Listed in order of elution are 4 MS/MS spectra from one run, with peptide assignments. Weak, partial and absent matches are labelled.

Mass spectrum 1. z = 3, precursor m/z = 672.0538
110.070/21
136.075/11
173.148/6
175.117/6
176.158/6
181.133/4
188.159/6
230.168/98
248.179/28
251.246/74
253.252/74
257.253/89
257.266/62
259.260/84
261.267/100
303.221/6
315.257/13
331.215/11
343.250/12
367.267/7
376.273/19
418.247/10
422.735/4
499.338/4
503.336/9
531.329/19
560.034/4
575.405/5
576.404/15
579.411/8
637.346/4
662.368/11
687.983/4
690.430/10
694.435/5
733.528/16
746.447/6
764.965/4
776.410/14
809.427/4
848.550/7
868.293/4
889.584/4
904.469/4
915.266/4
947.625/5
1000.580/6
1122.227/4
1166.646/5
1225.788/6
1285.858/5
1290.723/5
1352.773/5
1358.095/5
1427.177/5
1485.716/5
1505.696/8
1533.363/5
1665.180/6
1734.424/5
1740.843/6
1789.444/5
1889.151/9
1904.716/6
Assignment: [TMT6plex]-TSLMNQYVN[Deamidated]K[TMT6plex]K[TMT6plex] [fairly confident]
Mods: a TMT 6/10/11-plex tag on the N-terminus, deamidation on N9, a TMT 6/10/11-plex tag on K10 and a TMT 6/10/11-plex tag on K11 | Backbone bonds with an ion: 10 of 10 | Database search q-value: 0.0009
Marked peaks:
136.075  imm. Y
230.168  intact tag
303.221  a1
331.215  b1
367.267  y2++
376.273  y1
418.247  b2
503.336  a3
531.329  b3
662.368  b4
733.528  y2
776.410  b5
848.550  y3
904.469  b6
947.625  y4
1352.773  y7

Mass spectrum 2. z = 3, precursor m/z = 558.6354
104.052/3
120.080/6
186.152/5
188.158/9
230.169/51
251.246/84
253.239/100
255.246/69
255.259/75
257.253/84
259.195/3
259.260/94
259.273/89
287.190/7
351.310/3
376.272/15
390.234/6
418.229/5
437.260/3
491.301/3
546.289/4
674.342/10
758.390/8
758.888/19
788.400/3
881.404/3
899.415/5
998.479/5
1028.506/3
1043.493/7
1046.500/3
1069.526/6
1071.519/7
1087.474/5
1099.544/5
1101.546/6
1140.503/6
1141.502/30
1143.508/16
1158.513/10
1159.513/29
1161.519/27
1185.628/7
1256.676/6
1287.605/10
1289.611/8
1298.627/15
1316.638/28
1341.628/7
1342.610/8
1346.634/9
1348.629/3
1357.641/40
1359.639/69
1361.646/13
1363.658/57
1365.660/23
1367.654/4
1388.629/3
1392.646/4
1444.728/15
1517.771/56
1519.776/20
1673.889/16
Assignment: [TMT6plex]-GMAGAGVLAGFDK[TMT6plex], carrying a sodium ion in place of a proton (+21.982 Da) at an undetermined site [doubtful]
Marked peaks:
104.052  imm. M
120.080  imm. F
230.169  intact tag
259.195  a1
287.190  b1
376.272  y1
390.234  a2
418.229  b2
546.289  b4
674.342  b6
788.400  y5
1185.628  y10
1256.676  y11
1298.627  b12
1673.889  parent

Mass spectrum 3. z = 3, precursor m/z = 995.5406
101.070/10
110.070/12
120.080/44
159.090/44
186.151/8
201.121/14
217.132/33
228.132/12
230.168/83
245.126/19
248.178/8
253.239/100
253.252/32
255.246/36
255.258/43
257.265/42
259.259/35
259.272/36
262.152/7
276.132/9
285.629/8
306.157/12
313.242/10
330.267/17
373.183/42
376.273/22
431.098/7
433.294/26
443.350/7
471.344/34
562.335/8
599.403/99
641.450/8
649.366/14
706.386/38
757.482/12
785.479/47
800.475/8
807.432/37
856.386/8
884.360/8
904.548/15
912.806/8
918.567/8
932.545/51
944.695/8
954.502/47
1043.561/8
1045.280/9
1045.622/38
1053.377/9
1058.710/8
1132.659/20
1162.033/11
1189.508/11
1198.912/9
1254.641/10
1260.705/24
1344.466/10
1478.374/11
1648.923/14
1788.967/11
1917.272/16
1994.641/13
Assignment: K[TMT6plex]IQWFLSQPFQVAEVFTGSEGK[TMT6plex] [confident]
Mods: a TMT 6/10/11-plex tag on K1 and a TMT 6/10/11-plex tag on K22 | Backbone bonds with an ion: 14 of 21 | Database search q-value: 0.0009
Marked peaks:
101.070  imm. Q
120.080  imm. F
159.090  imm. W
201.121  int. LS
217.132  int. PF-CO
228.132  int. QV
230.168  intact tag
245.126  int. PF
276.132  int. FQ
330.267  a1
373.183  int. QPF
376.273  y1
433.294  y2
443.350  a2
471.344  b2
562.335  y3
599.403  b3
649.366  y4
706.386  y5
757.482  a4
785.479  b4
807.432  y6
904.548  a5
932.545  b5
954.502  y7
1045.622  b6
1132.659  b7
1260.705  b8

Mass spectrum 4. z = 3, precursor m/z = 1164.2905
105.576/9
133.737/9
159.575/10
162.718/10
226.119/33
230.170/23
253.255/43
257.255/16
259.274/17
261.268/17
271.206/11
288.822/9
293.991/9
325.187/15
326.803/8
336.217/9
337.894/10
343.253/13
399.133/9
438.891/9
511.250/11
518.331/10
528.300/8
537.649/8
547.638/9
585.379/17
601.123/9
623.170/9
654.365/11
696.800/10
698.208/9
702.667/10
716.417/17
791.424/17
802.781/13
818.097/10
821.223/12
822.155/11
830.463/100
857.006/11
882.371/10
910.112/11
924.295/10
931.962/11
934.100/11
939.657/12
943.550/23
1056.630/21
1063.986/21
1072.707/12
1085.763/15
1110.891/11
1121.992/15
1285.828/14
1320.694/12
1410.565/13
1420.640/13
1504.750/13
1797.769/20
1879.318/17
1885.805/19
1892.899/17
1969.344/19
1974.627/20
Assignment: [TMT6plex]-LLEMNLLSAPQVADAILGNQMFTHYDK[TMT6plex] [fairly confident]
Mods: a TMT 6/10/11-plex tag on the N-terminus and a TMT 6/10/11-plex tag on K27 | Backbone bonds with an ion: 8 of 26 | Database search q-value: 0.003
Marked peaks:
230.170  intact tag
325.187  int. PQV
343.253  b1
511.250  int. PQVAD
585.379  b3
654.365  y3
716.417  b4
791.424  y4
830.463  b5
943.550  b6
1056.630  b7

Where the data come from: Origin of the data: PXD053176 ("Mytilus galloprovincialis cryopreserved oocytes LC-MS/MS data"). Organism(s): Mytilus galloprovincialis. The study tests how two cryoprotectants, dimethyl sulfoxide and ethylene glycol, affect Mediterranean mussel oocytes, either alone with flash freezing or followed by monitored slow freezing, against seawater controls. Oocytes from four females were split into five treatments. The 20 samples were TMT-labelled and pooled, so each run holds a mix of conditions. Recorded for this sample: material: oocytes; multiplexed conditions: seawater control, DMSO 1.5 M, ethylene glycol 1.5 M, each cryoprotectant with flash freezing or monitored slow freezing; fraction: 7. The peptides come from proteins digested with trypsin. These spectra were measured on LTQ Orbitrap Elite.